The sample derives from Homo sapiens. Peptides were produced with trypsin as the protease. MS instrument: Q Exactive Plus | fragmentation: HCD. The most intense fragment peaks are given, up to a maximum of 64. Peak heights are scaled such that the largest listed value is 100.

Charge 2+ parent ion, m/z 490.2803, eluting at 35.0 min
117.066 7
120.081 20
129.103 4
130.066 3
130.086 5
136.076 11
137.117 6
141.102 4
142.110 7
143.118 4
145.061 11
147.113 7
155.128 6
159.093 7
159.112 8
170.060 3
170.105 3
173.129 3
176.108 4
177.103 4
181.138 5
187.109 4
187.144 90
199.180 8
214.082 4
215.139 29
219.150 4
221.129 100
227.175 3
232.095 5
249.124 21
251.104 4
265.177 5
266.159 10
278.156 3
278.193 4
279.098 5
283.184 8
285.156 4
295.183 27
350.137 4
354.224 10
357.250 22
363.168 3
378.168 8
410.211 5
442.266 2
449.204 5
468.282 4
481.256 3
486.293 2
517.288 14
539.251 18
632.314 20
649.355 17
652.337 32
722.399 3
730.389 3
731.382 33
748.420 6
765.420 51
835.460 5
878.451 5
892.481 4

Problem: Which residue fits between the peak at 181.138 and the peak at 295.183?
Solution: Between the peaks lies a gap of 114.045, matching asparagine (N), for which the residue mass is 114.043.

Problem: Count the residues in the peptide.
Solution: The peptide has 8 residues.

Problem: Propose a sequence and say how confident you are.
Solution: TIIIEDNR(+6)
Probability: 99%

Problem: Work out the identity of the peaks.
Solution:
y(1) 181.138
a(2) 187.144
b(2) 215.139
y(2)-NH3 278.156
y(2) 295.183
y(3) 410.211
y(4) 539.251
y(5) 652.337
y(6) 765.420

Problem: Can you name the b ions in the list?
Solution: b2.